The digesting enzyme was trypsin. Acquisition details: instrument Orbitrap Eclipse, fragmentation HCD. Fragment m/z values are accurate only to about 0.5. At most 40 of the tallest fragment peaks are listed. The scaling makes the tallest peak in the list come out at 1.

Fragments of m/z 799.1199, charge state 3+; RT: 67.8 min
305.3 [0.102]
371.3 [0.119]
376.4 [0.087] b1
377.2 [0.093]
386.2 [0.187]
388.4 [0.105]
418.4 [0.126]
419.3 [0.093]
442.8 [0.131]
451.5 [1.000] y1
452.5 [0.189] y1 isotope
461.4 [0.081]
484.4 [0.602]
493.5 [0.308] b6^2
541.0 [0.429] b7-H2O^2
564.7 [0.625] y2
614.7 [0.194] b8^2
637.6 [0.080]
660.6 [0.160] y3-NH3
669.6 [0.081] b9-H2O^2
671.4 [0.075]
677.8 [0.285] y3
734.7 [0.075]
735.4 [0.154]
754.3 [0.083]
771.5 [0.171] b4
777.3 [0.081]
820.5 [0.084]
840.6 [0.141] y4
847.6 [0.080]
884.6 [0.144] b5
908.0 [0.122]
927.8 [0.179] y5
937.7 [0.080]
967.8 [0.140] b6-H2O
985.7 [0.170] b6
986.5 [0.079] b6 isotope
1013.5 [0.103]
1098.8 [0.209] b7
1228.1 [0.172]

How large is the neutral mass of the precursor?
2394.338 Da, calculated as (m/z − 1.00728) × 3.

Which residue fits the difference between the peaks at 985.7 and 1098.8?
The match is leucine or isoleucine (L/I): gap 113.1, residue mass 113.1.

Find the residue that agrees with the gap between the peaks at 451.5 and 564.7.
Observed 113.2, residue mass 113.1, matched to leucine or isoleucine (L/I).

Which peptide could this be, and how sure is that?
(+304.21)-AM(+15.99)TM(+15.99)LTIEQLSYLLK(+304.21)
Estimated confidence: high

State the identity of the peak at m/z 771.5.
m/z 771.5 represents b4, namely the first 4 residues (AMTM), charge 1+.

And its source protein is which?
Protein kinase C binding protein 1 (Zmynd8, Q80Y82), residues 169 to 183.

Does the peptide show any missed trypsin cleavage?
No site was missed.